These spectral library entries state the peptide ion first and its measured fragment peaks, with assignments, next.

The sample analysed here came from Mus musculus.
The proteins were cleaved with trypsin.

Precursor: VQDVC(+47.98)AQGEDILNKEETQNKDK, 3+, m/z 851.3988
101.071	84	imm(Q)
117.102	435	?
129.102	258	y1-H2O+
147.111	104	y1+
194.079	97	?
211.108	311	b2-NH3+
226.117	83	?
228.134	796	b2+
244.093	266	int. QD
262.139	198	y2+
302.095	84	?
326.135	132	b3-NH3+
343.161	939	b3+
390.235	113	y3+
414.235	212	a4+
430.153	83	int. QGED
442.229	423	b4+
468.245	143	?
483.219	133	?
485.272	218	int. LNKE
504.277	193	y4+
560.285	150	y9++
565.189	184	?
593.222	127	b5+
617.307	281	y10++
664.258	113	b6+
673.850	256	y11++
715.254	157	?
730.394	193	y12++
733.384	256	y6+
787.902	297	y13++
807.876	100	?
833.369	79	?
834.330	132	?
862.422	209	y7+
863.410	134	?
871.926	135	y15-H2O++
872.425	275	y15-NH3++
880.935	999	y15++
927.458	134	?
927.941	154	?
935.964	253	y16-H2O++
936.455	834	y16-NH3++
944.966	463	y16++
962.944	88	?
971.980	155	?
973.442	83	?
980.484	647	y17++
991.467	326	y8+
992.451	104	?
1047.468	192	y18-NH3++
1055.979	479	y18++
1105.521	158	y19++
1105.996	82	?
1119.559	166	y9+
1154.502	98	?
1163.027	254	y20++
1164.012	92	?
1218.522	87	?
1233.607	259	y10+
1234.586	102	?
1346.688	195	y11+
1347.673	102	?
1459.747	83	?
Estimated probability: 90%

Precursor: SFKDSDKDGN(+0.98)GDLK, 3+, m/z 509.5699
101.072	65	?
102.055	49	?
110.072	422	?
115.087	43	?
120.081	180	imm(F)
129.102	999	y1-H2O+
130.086	161	y1-NH3+
133.043	58	?
136.076	118	?
147.113	326	y1+
157.133	46	?
159.077	48	?
175.119	234	?
187.071	52	?
187.108	91	?
187.144	128	?
197.128	57	?
207.113	506	a2+
212.139	67	?
215.139	136	?
226.119	85	?
235.109	48	b2+
240.134	81	?
246.155	51	?
246.180	56	?
257.139	94	?
260.197	386	y2+
285.135	110	?
286.153	43	?
294.664	143	?
341.219	59	?
346.173	74	b3-NH3+
402.714	67	?
432.243	65	y4+
445.283	61	?
446.191	62	int. KDSD
453.234	82	?
472.769	89	?
500.760	67	?
517.205	53	?
533.267	46	?
555.924	49	?
582.757	57	y11++
590.289	46	?
593.618	111	?
604.292	100	y6+
618.322	83	?
634.257	112	b12++
646.354	58	?
646.800	137	y12++
661.313	74	?
691.337	255	?
715.341	61	?
719.326	119	y7+
727.388	51	?
733.353	169	?
803.358	61	?
804.422	188	?
847.426	44	y8+
880.417	205	?
905.299	50	?
905.468	91	?
944.525	79	?
1033.401	84	?
Estimated probability: 95%

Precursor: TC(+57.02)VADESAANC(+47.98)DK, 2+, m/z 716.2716
101.071	51	?
119.082	547	?
129.102	234	y1-H2O+
130.086	202	y1-NH3+
133.042	41	imm(C(cam))
145.096	44	?
147.113	610	y1+
171.076	79	?
175.119	98	?
218.057	34	?
226.117	51	?
227.048	161	?
232.111	80	int. C(+57.02)V-CO
234.090	178	a2+
244.128	36	y2-H2O+
244.163	33	?
245.077	35	int. DE
260.104	73	int. C(+57.02)V
262.086	999	b2+
262.138	772	y2+
268.128	45	?
270.144	452	?
331.142	53	int. C(+57.02)VA
332.190	75	?
341.141	40	?
361.153	335	b3+
368.153	54	?
385.132	45	?
386.163	38	?
413.133	548	y3+
423.117	119	?
432.190	92	b4+
433.245	106	?
446.170	40	int. C(+57.02)VAD
452.105	53	int. ANC(+47.98)D
456.161	33	?
474.179	59	?
501.208	36	?
509.163	39	y4-H2O+
510.152	87	y4-NH3+
516.232	32	?
523.143	52	?
527.174	255	y4+
529.206	37	b5-H2O+
532.307	42	?
547.217	83	b5+
563.173	49	?
580.200	46	y5-H2O+
581.185	181	y5-NH3+
598.213	364	y5+
599.208	49	?
610.171	50	?
652.220	79	y6-NH3+
659.260	40	?
669.249	233	y6+
684.319	118	?
688.358	62	?
698.360	183	?
699.345	131	?
706.332	87	?
738.257	33	?
739.252	82	y7-NH3+
756.283	133	y7+
1054.371	40	?
Estimated probability: 90%

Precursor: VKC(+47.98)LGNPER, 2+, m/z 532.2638
129.102	211	?
130.086	26	?
133.061	36	?
141.102	43	?
143.081	13	?
147.112	34	?
156.102	53	?
161.091	20	?
171.075	13	?
175.119	50	y1+
183.113	36	?
184.096	11	?
186.123	26	?
187.144	10	?
189.087	42	?
201.123	999	?
202.080	13	?
228.134	13	?
228.170	38	b2+
229.118	152	?
243.108	18	?
273.155	15	?
275.207	23	?
284.162	15	?
298.139	22	?
311.207	17	?
316.150	15	?
323.696	10	?
332.228	29	?
339.203	15	?
379.164	21	b3+
383.202	10	y3-H2O+
393.247	13	?
399.189	27	?
401.213	169	y3+
408.731	15	?
417.736	48	?
419.260	50	?
433.169	12	?
515.258	37	y4+
516.274	23	?
572.278	200	y5+
572.378	11	?
646.388	98	?
663.314	15	b6+
685.362	57	y6+
688.358	14	?
706.375	11	?
730.428	11	?
747.434	98	?
754.383	17	?
781.418	28	?
800.434	12	?
816.457	30	?
817.440	29	?
834.466	446	?
964.439	15	y8+
Estimated probability: 90%